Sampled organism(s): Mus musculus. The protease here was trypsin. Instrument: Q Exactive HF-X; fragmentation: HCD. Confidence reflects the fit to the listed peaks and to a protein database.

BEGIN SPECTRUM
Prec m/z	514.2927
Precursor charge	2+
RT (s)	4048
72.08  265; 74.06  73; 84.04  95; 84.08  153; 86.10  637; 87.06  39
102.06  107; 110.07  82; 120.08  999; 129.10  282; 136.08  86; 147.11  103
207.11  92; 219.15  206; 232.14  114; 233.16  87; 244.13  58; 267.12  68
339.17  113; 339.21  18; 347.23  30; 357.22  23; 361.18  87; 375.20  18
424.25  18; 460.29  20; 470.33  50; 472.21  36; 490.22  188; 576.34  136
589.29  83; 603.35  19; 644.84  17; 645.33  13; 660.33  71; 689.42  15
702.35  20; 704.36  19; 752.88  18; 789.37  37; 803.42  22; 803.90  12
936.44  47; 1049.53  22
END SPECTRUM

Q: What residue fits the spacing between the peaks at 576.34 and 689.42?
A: Spacing 113.08 -> leucine or isoleucine (L/I), residue mass 113.08.

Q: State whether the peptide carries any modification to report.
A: Yes. Present: cyclisation to pyroglutamate on the N-terminus.

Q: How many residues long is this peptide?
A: Residues: 9.

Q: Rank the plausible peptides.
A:
#1 [Gln->pyro-Glu]-QLNITQSIK, probability 0.98

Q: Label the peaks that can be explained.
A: 74.06 imm(T); 84.04 a1; 84.08 imm(K-NH3); 86.10 imm(L/I); 87.06 imm(N); 129.10 y1-H2O; 147.11 y1; 207.11 b2-H2O; 339.17 b3; 347.23 y3; 576.34 y5; 689.42 y6
Looks chimeric with: FVDKLFEAVEEGR (3+), giving 232.14 y2; 361.18 y3; 490.22 y4; 589.29 y5; 603.35 b5; 660.33 y6; 789.37 y7; 936.44 y8; 1049.53 y9